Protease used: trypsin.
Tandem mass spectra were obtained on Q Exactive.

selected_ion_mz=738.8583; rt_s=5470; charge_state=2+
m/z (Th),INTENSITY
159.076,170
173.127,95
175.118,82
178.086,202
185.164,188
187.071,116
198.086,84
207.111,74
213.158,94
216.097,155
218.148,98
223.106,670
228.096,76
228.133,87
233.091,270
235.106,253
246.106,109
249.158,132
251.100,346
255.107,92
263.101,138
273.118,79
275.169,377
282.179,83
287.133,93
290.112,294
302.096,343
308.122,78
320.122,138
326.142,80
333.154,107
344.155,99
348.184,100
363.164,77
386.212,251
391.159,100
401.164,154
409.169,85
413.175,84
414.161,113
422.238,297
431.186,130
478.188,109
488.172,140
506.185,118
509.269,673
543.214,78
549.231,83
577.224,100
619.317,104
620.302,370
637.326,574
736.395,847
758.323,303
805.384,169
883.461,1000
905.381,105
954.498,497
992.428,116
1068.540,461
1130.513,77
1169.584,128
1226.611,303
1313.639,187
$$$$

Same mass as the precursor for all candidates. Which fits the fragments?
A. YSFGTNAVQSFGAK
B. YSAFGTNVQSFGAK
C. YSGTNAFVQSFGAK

The answer is C.

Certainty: firm
Peak identities:
mz,ion
159.076,internal-GT
198.086,internal-TN-H2O
207.111,internal-SF-CO
216.097,internal-TN
218.148,y2
223.106,a2
228.096,internal-SGT-H2O
228.133,internal-VQ
233.091,b2-H2O
235.106,internal-SF
246.106,internal-SGT
251.100,b2
255.107,internal-GTN-H2O
273.118,internal-GTN
275.169,y3
287.133,internal-TNA
290.112,b3-H2O
308.122,b3
333.154,internal-NAF
344.155,internal-GTNA
363.164,internal-QSF
391.159,b4-H2O
409.169,b4
422.238,y4
506.185,b5-NH3
509.269,y5
577.224,b6-NH3
619.317,y6-H2O
620.302,y6-NH3
637.326,y6
736.395,y7
883.461,y8
954.498,y9
1068.540,y10
1169.584,y11
1226.611,y12
1313.639,y13